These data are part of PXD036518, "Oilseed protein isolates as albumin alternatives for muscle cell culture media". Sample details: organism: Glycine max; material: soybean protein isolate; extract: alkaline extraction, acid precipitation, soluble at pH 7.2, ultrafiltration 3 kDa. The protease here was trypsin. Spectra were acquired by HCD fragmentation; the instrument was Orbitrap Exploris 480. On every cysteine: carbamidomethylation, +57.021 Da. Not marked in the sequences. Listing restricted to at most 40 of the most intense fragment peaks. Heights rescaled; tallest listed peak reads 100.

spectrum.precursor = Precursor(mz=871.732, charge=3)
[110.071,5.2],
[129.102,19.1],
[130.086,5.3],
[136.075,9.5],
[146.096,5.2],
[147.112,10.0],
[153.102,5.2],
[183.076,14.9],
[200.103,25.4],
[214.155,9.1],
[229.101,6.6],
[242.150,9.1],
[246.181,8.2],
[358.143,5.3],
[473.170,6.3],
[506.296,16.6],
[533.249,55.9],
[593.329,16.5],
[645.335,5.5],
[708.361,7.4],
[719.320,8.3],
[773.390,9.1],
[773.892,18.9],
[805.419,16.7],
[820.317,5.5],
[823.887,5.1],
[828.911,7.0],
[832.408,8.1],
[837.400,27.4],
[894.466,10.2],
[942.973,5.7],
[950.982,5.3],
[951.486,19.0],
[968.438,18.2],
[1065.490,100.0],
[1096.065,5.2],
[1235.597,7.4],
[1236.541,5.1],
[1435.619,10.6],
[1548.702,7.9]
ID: AQSDESVKESSTEGLPMEDSPYVK, probability 90%
Modified residues: none | Share of listed intensity explained: 69% | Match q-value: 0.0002 | Precursor neutral mass: 2612.174 Da | Stretches of unproven order: A1-Q2, S3-E13, P21-Y22
Labelled peaks:
129.102,y1-H2O
130.086,y1-NH3
136.075,Y immonium
147.112,y1
183.076,b2-NH3
200.103,b2
229.101,int PM
246.181,y2
358.143,int PME
473.170,int PMED
506.296,y4
533.249,y9++
593.329,y5
708.361,y6
837.400,y7
968.438,y8
1065.490,y9
1235.597,y11
1435.619,b14
1548.702,b15